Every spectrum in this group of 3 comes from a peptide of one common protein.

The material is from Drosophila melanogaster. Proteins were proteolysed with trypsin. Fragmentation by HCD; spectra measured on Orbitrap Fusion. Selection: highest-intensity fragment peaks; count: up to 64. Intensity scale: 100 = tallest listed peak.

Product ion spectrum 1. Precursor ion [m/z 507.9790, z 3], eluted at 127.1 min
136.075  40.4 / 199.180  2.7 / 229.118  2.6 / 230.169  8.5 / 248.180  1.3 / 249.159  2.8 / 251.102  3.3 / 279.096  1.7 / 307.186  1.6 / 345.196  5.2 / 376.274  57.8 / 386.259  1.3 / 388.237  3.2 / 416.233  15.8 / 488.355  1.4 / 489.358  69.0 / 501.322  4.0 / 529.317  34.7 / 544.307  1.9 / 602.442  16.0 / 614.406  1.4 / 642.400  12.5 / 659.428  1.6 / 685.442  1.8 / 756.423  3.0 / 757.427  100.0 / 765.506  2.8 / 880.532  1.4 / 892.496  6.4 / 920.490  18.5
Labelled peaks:
y1 376.274
y2 489.358
y3 602.442
y4 765.506
y5 880.532
b1 345.196
b2 416.233
b3 529.317
b4 642.400
b5 757.427
b6 920.490
a2 388.237
a3 501.322
a4 614.406
a6 892.496
int LD 229.118
int DY-CO 251.102
int DY 279.096
immonium Y 136.075
whole tag 230.169
Plausible peptides:
#1 [TMT6plex]-DALLDYLIK[TMT6plex]	near certain

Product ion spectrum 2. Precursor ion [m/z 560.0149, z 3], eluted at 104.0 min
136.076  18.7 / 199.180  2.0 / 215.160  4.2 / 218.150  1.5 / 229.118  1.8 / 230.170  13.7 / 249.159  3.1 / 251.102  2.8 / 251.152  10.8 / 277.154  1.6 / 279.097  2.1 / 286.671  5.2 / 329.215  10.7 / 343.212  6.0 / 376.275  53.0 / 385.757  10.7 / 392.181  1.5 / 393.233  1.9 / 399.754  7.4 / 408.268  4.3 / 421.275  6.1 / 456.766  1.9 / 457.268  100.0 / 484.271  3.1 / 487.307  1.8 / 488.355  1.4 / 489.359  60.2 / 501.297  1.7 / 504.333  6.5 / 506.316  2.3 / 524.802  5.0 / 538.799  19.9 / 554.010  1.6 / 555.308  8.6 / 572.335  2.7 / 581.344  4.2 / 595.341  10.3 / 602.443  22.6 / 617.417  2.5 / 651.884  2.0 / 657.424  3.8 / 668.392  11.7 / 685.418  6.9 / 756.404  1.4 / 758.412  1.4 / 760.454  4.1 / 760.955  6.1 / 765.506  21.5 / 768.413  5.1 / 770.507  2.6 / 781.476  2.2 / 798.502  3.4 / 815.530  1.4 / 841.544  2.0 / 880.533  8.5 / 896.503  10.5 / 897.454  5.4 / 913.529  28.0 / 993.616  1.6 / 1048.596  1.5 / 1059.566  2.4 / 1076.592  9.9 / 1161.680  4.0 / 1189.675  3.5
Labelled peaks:
y1 376.275
y2 489.359
y3 602.443
y4 765.506
y5 880.533
y6 993.616
b2 501.297
b2²⁺ 251.152
b3 572.335
b3²⁺ 286.671
b4 685.418
b4²⁺ 343.212
b5 798.502
b5²⁺ 399.754
b6 913.529
b6²⁺ 457.268
b7 1076.592
b7²⁺ 538.799
b8 1189.675
b8²⁺ 595.341
b9²⁺ 651.884
b2-NH3 484.271
b3-NH3 555.308
b4-NH3 668.392
b5-NH3 781.476
b6-NH3 896.503
b7-NH3 1059.566
a4 657.424
a5 770.507
a7 1048.596
a8 1161.680
parent-H2O³⁺ 554.010
int LD 229.118
int YL-CO 249.159
int DY-CO 251.102
int YL 277.154
int DY 279.097
int LDY 392.181
immonium Y 136.076
whole tag 230.170
Plausible peptides:
#1 [TMT6plex]-RDALLDYLIK[TMT6plex]	near certain

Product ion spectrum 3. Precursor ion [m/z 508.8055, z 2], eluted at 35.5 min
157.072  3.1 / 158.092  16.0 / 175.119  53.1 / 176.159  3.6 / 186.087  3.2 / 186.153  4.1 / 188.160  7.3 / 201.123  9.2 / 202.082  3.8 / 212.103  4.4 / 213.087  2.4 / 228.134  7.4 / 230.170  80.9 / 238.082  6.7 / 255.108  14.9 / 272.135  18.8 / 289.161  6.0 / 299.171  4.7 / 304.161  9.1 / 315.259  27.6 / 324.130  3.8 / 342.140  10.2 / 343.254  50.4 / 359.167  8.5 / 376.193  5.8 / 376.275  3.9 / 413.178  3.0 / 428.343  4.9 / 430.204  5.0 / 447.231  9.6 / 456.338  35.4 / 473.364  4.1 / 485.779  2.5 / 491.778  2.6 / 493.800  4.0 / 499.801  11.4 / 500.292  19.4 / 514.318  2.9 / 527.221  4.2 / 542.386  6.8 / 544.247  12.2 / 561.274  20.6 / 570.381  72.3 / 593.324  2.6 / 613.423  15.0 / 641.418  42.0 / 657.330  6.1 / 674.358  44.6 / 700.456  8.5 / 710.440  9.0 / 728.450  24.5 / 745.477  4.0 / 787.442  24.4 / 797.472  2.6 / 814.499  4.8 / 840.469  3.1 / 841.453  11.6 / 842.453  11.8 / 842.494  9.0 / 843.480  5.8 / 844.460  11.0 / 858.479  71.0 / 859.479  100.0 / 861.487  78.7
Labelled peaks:
y1 175.119
y2 289.161
y3 376.193
y4 447.231
y5 561.274
y6 674.358
b1 343.254
b2 456.338
b3 570.381
b4 641.418
b5 728.450
b6 842.494
y1-NH3 158.092
y2-NH3 272.135
y3-NH3 359.167
y4-NH3 430.204
y5-NH3 544.247
y6-NH3 657.330
b5-H2O 710.440
a1 315.259
a2 428.343
a3 542.386
a4 613.423
a5 700.456
a6 814.499
parent-H2O²⁺ 499.801
parent-NH3²⁺ 500.292
int NA 186.087
int SN 202.082
int LN 228.134
int LNA 299.171
whole tag 230.170
Plausible peptides:
#1 [TMT6plex]-LLNASNR	near certain

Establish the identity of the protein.
Innexin inx1 (ogre, P27716).

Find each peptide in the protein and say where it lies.
RDALLDYLIK (159-168), DALLDYLIK (160-168), LLNASNR (302-308).

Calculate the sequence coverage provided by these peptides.
5% of the protein: 17 of 362 residues.